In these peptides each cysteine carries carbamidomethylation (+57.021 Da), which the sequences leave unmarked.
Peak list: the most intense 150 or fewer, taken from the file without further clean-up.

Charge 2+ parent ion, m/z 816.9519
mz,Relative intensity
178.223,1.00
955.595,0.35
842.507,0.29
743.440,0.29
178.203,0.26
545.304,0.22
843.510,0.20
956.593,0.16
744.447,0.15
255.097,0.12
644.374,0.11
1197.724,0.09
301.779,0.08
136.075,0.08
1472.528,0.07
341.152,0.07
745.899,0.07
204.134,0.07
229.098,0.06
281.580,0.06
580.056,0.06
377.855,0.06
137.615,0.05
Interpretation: [Acetyl]-TEYK[GG]LVVVGAGGVGK
How sure: confident
Mods: acetylation on the N-terminus and a diglycine remnant of ubiquitin on K4 | Molecular formula: C73H121N19O23 | Error: +0.6 ppm | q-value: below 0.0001 | Residues whose order the peaks leave open: T1-Y3, G9-V13, G14-K15
Fragment annotation: y2 204.134, y7 545.304, y8 644.374, y9 743.440, y10 842.507, y11 955.595, y12 1197.724, b2-H2O 255.097, imm(Y) 136.075, y9 M+1 744.447, y10 M+1 843.510, y11 M+1 956.593

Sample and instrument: Taxonomy: Homo sapiens. The study maps ubiquitylation sites in the ubiquitin ligase mysterin by ubiquitin remnant (K-ε-GG) profiling. HEK293T cells transiently expressed FLAG-tagged wild-type mysterin or its RING finger, RZ finger, ATPase, or combined mutants, or an empty mock control, each in duplicate. Sample conditions: strain: HEK293T; material: cells; genotype: mysterin ATPase mutant (K2426A/K2775A) overexpression; extract: K-ε-GG ubiquitin remnant peptide enrichment. Digested with trypsin. Acquired on Orbitrap Fusion Lumos with HCD.